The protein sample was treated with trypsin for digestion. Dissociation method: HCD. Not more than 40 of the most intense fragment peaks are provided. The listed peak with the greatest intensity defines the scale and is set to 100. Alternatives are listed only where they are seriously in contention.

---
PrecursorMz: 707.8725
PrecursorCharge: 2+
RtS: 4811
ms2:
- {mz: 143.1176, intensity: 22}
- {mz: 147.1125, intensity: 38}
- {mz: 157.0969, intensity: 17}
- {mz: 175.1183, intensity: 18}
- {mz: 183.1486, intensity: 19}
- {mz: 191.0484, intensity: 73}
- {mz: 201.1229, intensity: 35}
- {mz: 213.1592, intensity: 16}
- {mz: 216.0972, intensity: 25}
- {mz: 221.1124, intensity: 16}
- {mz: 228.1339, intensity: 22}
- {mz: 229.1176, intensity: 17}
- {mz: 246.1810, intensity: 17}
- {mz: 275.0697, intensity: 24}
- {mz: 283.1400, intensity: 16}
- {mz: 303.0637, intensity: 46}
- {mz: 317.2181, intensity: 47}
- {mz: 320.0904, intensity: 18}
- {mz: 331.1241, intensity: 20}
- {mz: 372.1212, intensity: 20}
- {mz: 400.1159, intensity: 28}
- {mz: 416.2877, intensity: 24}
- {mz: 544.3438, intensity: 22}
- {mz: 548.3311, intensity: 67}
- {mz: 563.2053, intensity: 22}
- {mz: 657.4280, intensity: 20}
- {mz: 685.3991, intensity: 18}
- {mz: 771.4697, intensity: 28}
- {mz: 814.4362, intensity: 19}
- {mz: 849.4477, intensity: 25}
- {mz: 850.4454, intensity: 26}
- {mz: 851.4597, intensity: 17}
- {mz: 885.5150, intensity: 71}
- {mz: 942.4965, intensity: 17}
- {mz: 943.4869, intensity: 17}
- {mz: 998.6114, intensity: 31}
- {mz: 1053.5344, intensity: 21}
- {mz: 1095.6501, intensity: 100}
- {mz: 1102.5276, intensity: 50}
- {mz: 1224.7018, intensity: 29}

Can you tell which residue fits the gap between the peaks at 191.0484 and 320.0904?
Spacing 129.0420 -> glutamate (E), residue mass 129.0426.

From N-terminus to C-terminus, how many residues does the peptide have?
Number of residues: 12.

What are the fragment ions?
147.1125: y1, 246.1810: y2, 317.2181: y3, 416.2877: y4, 544.3438: y5, 657.4280: y6, 771.4697: y7, 885.5150: y8, 1095.6501: y10, 548.3311: y10^2+, 1224.7018: y11, 191.0484: b1, 320.0904: b2, 228.1339: internal-LN

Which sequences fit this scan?
- [Carbamyl]-M[Oxidation]EPLNNLQVAVK [very high]